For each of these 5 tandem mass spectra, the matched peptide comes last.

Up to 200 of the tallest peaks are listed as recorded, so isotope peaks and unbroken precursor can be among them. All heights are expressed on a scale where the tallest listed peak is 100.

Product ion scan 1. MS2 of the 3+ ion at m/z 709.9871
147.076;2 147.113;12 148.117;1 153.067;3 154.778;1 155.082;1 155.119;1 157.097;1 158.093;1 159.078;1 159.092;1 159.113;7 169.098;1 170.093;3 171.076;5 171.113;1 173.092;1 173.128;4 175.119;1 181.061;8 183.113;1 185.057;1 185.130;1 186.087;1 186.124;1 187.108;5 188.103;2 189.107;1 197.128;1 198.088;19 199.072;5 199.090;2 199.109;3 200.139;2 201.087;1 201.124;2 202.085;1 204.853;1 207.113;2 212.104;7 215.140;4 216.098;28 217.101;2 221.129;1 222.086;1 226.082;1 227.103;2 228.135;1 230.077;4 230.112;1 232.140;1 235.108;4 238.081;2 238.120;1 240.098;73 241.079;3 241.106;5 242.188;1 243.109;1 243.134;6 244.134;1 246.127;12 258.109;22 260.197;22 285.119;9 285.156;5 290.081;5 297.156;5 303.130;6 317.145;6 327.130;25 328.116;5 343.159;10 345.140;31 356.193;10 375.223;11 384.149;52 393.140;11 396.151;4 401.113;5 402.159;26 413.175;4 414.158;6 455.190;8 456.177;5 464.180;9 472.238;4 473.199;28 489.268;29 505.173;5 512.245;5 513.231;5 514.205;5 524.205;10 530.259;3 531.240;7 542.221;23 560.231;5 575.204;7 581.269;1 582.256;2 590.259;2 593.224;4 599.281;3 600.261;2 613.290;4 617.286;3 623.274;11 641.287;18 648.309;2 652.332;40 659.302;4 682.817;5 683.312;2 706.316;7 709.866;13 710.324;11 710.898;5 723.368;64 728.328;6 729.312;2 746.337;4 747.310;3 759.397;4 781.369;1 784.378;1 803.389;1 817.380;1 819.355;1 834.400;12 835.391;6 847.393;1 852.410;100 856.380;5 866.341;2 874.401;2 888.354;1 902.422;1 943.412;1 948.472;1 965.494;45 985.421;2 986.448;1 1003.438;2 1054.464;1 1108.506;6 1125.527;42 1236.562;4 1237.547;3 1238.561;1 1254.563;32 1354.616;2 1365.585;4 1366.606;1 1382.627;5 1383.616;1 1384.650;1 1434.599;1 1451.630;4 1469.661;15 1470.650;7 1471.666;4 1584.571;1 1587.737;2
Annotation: y1 (147.113), y1 iso1 (148.117), int. AS (159.078), int. SV-CO (159.113), int. SV-H2O (169.098), int. EA-CO (173.092), int. SV (187.108), int. QS-CO (188.103), int. QS-H2O (198.088), int. QS-H2O iso1 (199.090), int. EA (201.087), int. AY-CO (207.113), int. IE-CO (215.140), int. QS (216.098), int. QS iso1 (217.101), int. ND (230.077), a2 (230.112), int. AY (235.108), b2-H2O (240.098), b2-NH3 (241.079), y2-H2O (242.188), int. IE (243.134), b2 (258.109), y2 (260.197), int. EC[Carbamidomethyl] (290.081), int. SGAS (303.130), a3 (317.145), b3-H2O (327.130), b3-NH3 (328.116), int. NDL (343.159), b3 (345.140), y3 (375.223), b4-H2O (384.149), int. YND (393.140), b4 (402.159), b5-H2O (455.190), b5-NH3 (456.177), int. AYND (464.180), y4-NH3 (472.238), b5 (473.199), y4 (489.268), int. SQEC[Carbamidomethyl] (505.173), b6-H2O (542.221), b6 (560.231), b7-H2O (641.287), y5 (652.332), b7 (659.302), y11-H2O(2+) (682.817), y11-H2O(2+) iso1 (683.312), y6 (723.368), b8-H2O (728.328), b8-NH3 (729.312), b8 (746.337), y7-H2O (834.400), y7-NH3 (835.391), y7 (852.410), b9-H2O (856.380), y8-NH3 (948.472), y8 (965.494), b10-H2O (985.421), b10 (1003.438), y9-NH3 (1108.506), y9 (1125.527), y10-H2O (1236.562), y10-NH3 (1237.547), y10-NH3 iso1 (1238.561), y10 (1254.563), y11 (1382.627), y12 (1469.661)
Likeliest peptide: [Acetyl]-SQSGASVSQEC[Carbamidomethyl]IEAYNDLK
P(correct): 0.99
Formula: C87H138N24O36S | Theoretical neutral mass: 2126.9426 Da | Precursor mass error: -1.5 ppm | Taxon: Verticillium dahliae | Residues whose order the peaks leave open: S1-Q2

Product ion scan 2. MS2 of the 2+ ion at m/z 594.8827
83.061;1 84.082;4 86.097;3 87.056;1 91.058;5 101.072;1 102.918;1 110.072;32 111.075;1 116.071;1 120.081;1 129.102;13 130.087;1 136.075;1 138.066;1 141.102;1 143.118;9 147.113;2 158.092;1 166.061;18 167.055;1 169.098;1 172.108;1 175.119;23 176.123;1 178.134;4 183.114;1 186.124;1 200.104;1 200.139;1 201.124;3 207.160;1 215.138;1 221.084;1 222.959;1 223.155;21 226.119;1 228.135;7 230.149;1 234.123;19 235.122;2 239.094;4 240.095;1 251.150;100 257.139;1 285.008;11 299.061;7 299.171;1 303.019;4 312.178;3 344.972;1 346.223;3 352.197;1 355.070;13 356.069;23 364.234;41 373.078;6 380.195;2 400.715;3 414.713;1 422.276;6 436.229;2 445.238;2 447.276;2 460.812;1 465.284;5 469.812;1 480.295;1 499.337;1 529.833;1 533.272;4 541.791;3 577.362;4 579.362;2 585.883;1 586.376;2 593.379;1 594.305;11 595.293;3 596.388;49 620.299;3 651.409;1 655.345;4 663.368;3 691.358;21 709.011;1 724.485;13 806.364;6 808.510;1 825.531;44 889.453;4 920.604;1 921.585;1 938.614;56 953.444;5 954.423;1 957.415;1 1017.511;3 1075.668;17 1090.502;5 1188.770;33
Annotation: imm K-NH3 (84.082), imm L/I (86.097), imm H (110.072), imm H iso1 (111.075), y1-NH3 (158.092), y1 (175.119), y1 iso1 (176.123), int. LT (215.138), a2 (223.155), int. TK (230.149), b2 (251.150), b3-H2O (346.223), int. HLT (352.197), b3 (364.234), int. KPPV (422.276), b4-H2O (447.276), b4 (465.284), y8(2+) (469.812), int. HLTK (480.295), y4 (499.337), y9-NH3(2+) (529.833), y5-NH3 (579.362), parent-H2O(2+) (585.883), parent-NH3(2+) (586.376), y6 (724.485), y7-NH3 (808.510), y7 (825.531), y8-H2O (920.604), y8-NH3 (921.585), y8 (938.614), y9 (1075.668)
Likeliest peptide: LHLTKPPVKR
P(correct): 0.99
Formula: C55H97N17O12 | Theoretical neutral mass: 1187.7503 Da | Precursor mass error: +0.5 ppm | Taxon: Verticillium dahliae | Residues whose order the peaks leave open: K5-P6, P7-K9

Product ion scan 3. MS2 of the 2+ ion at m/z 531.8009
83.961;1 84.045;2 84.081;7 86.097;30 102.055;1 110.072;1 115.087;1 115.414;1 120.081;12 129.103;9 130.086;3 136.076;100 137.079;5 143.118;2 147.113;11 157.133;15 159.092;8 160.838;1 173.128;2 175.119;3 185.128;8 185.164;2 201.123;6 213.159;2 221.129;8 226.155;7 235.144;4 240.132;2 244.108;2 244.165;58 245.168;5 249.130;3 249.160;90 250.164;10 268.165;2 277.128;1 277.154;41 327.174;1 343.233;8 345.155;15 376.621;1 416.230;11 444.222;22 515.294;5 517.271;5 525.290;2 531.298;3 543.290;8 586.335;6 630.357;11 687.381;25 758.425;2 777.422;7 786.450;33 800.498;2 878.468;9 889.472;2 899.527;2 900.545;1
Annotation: imm K-NH3 (84.081), imm L/I (86.097), y1-H2O (129.103), y1-NH3 (130.086), imm Y (136.076), imm Y iso1 (137.079), y1 (147.113), imm W (159.092), int. VT-CO (173.128), int. LV-CO (185.164), int. VT (201.123), int. LV (213.159), y2-H2O (226.155), int. GW (244.108), y2 (244.165), y2 iso1 (245.168), a2 (249.160), a2 iso1 (250.164), b2 (277.154), y3 (343.233), int. TGW (345.155), int. VTGW (444.222), y5 (586.335), y6 (687.381), y7 (786.450), y8 (899.527)
Likeliest peptide: YLVTGWVPK
P(correct): 0.99
Formula: C53H79N11O12 | Theoretical neutral mass: 1061.5910 Da | Precursor mass error: -3.5 ppm | Residues whose order the peaks leave open: G5-W6

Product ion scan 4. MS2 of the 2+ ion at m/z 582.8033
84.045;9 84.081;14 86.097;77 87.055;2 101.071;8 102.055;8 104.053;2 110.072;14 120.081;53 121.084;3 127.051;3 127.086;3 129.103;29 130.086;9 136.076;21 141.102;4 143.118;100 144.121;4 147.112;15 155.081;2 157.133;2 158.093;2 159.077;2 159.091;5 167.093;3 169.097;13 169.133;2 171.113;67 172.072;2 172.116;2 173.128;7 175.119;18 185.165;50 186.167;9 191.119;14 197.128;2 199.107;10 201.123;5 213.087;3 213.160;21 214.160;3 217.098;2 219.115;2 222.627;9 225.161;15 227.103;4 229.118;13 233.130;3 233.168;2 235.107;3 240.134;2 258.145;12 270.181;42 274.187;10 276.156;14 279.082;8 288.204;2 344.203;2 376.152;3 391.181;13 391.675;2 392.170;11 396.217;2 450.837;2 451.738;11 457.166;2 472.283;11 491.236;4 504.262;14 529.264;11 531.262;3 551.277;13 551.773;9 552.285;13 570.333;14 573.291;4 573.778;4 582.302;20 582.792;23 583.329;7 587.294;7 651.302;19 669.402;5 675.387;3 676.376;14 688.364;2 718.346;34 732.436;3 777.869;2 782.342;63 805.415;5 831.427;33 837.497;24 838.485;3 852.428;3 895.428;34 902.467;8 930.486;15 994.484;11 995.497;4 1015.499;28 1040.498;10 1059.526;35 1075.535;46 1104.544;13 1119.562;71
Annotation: imm E-H2O (84.045), imm K-NH3 (84.081), imm L/I (86.097), imm E (102.055), imm M (104.053), y1-H2O (129.103), y1-NH3 (130.086), a2 (143.118), a2 iso1 (144.121), y1 (147.112), b2 (171.113), b2 iso1 (172.116), y2-H2O (258.145), b3 (270.181), y2 (276.156), int. VIM (344.203), int. M[Oxidation]ID (376.152), y3 (391.181), y6(2+) (391.675), int. IMM[Oxidation] (392.170), int. VIMM[Oxidation] (491.236), y4 (504.262), y5 (651.302), y6-CH4SO (718.346), y6 (782.342), y7-CH4SO (831.427), y7 (895.428)
Likeliest peptide: GIVIMM[Oxidation]IDEK
P(correct): 0.98
Formula: C50H89N11O16S2 | Theoretical neutral mass: 1163.5930 Da | Precursor mass error: -0.8 ppm | Residues whose order the peaks leave open: G1-I2

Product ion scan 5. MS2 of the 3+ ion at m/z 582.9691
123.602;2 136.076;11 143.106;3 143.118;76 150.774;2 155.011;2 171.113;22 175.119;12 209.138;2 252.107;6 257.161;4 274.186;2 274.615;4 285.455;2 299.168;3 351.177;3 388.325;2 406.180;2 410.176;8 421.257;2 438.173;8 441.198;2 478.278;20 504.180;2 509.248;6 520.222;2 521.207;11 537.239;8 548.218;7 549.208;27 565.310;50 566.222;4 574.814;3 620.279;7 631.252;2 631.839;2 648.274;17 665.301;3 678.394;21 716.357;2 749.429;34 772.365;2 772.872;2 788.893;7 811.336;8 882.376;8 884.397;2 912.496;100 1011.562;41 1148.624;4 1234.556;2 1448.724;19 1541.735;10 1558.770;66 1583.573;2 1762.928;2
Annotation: imm Y (136.076), a2 (143.118), b2 (171.113), y1 (175.119), int. NH (252.107), y2-NH3 (257.161), y2 (274.186), b3 (299.168), int. NHV (351.177), y3 (421.257), int. GENH (438.173), y4 (478.278), y5 (565.310), y10(2+) (574.814), y11(2+) (631.839), y6 (678.394), y13-NH3(2+) (716.357), y7 (749.429), y14(2+) (788.893), y8 (912.496), y9 (1011.562), y10 (1148.624), y13 (1448.724), y14-H2O (1558.770)
Likeliest peptide: AVQGENHVYALSGFVR
P(correct): 0.99
Formula: C78H119N23O23 | Theoretical neutral mass: 1745.8849 Da | Precursor mass error: +0.3 ppm | Taxon: Verticillium dahliae | Residues whose order the peaks leave open: A1-V2, G4-E5

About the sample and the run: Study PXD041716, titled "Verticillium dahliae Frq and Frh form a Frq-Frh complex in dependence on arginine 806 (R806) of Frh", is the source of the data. Material from Verticillium dahliae JR2 was analysed. Mycelia grown 2 days in simulated xylem medium in light; GFP-trap pull-down; chloroform-methanol extraction; trypsin digestion with RapiGest; StageTip cleanup; LC-MS/MS on Q Exactive HF (HCD); MaxQuant/Perseus label-free analysis. The enzyme used for digestion was trypsin. MS instrument: Q Exactive HF. Charge deconvolution was applied to those fragments whose charge was readable.